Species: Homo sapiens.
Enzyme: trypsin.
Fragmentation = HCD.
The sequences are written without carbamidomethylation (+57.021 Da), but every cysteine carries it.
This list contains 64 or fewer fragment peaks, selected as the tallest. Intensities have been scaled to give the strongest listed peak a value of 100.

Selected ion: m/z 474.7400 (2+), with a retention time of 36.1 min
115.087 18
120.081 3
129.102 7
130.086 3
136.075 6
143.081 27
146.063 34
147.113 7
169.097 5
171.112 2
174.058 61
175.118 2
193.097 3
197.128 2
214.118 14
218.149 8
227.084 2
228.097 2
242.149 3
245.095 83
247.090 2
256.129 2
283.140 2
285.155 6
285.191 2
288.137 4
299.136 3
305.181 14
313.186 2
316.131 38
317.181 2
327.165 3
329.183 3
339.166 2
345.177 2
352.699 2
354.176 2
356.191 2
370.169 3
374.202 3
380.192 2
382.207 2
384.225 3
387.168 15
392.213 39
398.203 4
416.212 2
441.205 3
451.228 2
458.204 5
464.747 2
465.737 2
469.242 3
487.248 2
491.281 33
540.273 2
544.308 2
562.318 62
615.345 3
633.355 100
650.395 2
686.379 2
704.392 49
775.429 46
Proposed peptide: [Acetyl]-MAAAAVSSAK, 90%
Chemical formula: C39H69N11O14S; Calculated monoisotopic mass: 947.4746 Da; Intensity explained: 91%; Bonds covered: 9 of 9; From protein: 5-formyltetrahydrofolate cyclo-ligase (MTHFS, P49914); Species: Homo sapiens; Order taken from the database: none
Assigned peaks: 115.09 int(AA-CO); 129.10 y1-H2O; 130.09 y1-NH3; 143.08 int(AA); 146.06 a1; 147.11 y1; 171.11 int(AV); 174.06 b1; 214.12 int(AAA); 218.15 y2; 227.08 b2-H2O; 242.15 int(AAV); 245.10 b2; 285.16 int(AAAA); 288.14 a3; 305.18 y3; 313.19 int(AAAV); 316.13 b3; 317.18 y7²⁺; 329.18 int(AAVS); 345.18 int(AVSS); 352.70 y8²⁺; 374.20 y4-H2O; 387.17 b4; 392.21 y4; 458.20 b5; 465.74 parent-H2O²⁺; 491.28 y5; 544.31 y6-H2O; 562.32 y6; 615.35 y7-H2O; 633.36 y7; 686.38 y8-H2O; 704.39 y8; 775.43 y9